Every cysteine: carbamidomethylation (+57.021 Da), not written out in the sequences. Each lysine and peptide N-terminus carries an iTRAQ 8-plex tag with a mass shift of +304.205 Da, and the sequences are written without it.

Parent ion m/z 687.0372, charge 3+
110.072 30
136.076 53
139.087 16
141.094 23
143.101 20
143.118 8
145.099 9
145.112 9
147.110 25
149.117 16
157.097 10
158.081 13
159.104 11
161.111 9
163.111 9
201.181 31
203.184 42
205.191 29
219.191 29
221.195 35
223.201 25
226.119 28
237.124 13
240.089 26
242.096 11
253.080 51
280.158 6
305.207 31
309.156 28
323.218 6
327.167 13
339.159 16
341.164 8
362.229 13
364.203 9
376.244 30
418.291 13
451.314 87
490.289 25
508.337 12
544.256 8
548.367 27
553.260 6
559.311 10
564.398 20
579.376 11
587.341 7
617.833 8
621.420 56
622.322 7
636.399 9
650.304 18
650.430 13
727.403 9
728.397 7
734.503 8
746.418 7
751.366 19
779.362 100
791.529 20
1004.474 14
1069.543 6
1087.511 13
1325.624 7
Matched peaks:
y1	451.314
y2	564.398
y3	621.420
y4	734.503
y5	791.529
b1	376.244
b2	490.289
b4	779.362
b6	1004.474
b7-H2O	1087.511
a3	622.322
a4	751.366
imm(Y)	136.076
Candidate: ANCEPQTYGIGLK (confidence 0.99)
Modified residues: only the fixed ones | Calculated mass: 2058.1029 Da | Intensity explained: 35% | Measured neutral mass: 2058.090 Da | Order not shown by the fragments: C3-E4, P5-Q6, T7-Y8

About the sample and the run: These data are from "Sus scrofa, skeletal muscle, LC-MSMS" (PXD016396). Taxonomy: Sus scrofa domesticus. Recorded for this sample: run type: fraction series; strain: Duroc x Landrace x Large White crossbred; material: longissimus dorsi skeletal muscle; multiplexed diets: control (1.31% lysine), lysine deficiency (0.83% lysine), lysine rescue, pooled reference; fraction: 14. The protease here was trypsin. For these measurements the instrument was Orbitrap Fusion and fragmentation was done by HCD.